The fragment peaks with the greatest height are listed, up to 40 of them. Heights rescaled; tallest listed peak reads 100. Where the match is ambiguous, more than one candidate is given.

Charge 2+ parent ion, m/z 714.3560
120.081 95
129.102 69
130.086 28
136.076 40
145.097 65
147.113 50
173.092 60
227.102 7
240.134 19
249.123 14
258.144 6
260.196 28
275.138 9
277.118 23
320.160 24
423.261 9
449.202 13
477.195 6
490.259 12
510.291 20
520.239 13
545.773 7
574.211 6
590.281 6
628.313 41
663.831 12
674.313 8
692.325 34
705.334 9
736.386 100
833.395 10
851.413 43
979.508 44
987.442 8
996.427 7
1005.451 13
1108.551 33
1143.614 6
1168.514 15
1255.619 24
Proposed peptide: TAFEKDPESYLK, 0.99
Mods: none | Formula: C65H98N14O22 | Calculated mass: 1426.6980 Da | Explained intensity: 95% | Cleavages seen: 10 of 11 | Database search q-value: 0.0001 | Precursor neutral mass: 1426.697 Da
Peak labels: y1 (147.113), y2 (260.196), y3 (423.261), y4 (510.291), y6 (736.386), y7 (851.413), y8 (979.508), y8^2 (490.259), y9 (1108.551), y10 (1255.619), y10^2 (628.313), y11^2 (663.831), b2 (173.092), b3 (320.160), b4 (449.202), b6 (692.325), b9 (1005.451), b10 (1168.514), y1-18 (129.102), y1-17 (130.086), y9-18^2 (545.773), b6-18 (674.313), b9-18 (987.442), a2 (145.097), PE internal (227.102), EK-18 internal (240.134), FE-28 internal (249.123), EK internal (258.144), FE internal (277.118), PESY internal (477.195), FEKD internal (520.239), PESYL internal (590.281), imm(F) (120.081), imm(Y) (136.076)

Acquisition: The enzyme used for digestion was trypsin. For these measurements the instrument was Orbitrap Exploris 480 and fragmentation was done by HCD.